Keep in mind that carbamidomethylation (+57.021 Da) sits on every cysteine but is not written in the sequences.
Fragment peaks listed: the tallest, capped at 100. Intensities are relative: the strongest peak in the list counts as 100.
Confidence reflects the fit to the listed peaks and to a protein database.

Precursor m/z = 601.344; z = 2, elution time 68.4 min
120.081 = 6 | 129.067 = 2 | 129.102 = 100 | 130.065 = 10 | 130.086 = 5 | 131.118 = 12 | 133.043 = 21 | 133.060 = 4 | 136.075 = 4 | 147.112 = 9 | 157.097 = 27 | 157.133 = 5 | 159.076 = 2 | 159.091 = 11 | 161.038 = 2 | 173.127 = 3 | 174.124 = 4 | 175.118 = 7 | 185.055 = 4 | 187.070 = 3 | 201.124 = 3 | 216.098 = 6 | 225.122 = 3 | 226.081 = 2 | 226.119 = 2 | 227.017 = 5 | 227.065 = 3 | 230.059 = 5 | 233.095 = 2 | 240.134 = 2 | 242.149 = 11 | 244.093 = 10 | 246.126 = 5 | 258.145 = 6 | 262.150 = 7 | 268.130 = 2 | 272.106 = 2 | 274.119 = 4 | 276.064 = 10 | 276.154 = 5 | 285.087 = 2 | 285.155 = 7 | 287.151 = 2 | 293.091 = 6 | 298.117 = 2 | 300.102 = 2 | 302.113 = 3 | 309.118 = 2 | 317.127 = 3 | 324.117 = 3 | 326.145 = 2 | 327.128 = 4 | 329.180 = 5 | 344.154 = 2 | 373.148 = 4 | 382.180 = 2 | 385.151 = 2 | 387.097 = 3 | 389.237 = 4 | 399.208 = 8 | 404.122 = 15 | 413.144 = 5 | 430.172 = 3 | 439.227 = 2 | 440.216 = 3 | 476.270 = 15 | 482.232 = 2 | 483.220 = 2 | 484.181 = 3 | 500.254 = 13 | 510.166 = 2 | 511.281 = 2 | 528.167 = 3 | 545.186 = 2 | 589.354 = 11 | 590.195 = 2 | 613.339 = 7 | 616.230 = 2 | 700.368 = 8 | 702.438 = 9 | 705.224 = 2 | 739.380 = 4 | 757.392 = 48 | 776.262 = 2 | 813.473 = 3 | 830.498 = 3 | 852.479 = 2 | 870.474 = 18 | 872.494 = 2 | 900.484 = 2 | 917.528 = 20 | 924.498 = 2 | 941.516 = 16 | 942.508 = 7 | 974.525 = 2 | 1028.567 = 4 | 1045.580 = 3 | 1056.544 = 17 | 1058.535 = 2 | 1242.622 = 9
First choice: [+43.0058]-LQSQLLSLEK
Confidence: 0.75
Competing matches: [+43.0058]-LQSQLLSIEK - 0.15
These differ only by I and L, which have the same mass.
Annotated peaks, assuming the first: 129.102 a1+; 130.086 y1-NH3+; 147.112 y1+; 157.097 b1+; 258.145 y2-H2O+; 268.130 b2-NH3+; 276.154 y2+; 285.155 b2+; 326.145 internal-QSQ-H2O; 329.180 internal-SQL; 344.154 internal-QSQ; 389.237 y3+; 476.270 y4+; 482.232 b4-H2O+; 483.220 b4-NH3+; 589.354 y5+; 702.438 y6+; 813.473 y7-NH3+; 830.498 y7+; 917.528 y8+; 1028.567 y9-NH3+; 1045.580 y9+

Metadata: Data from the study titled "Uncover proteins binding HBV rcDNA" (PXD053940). Organism(s): Homo sapiens. Sample conditions: strain: HepG2-NTCP-K7; material: cell extract; time: 5 min; extract: streptavidin bead pull-down, urea elution. Protease for the digest: trypsin. MS instrument: Orbitrap Exploris 480 | fragmentation: HCD.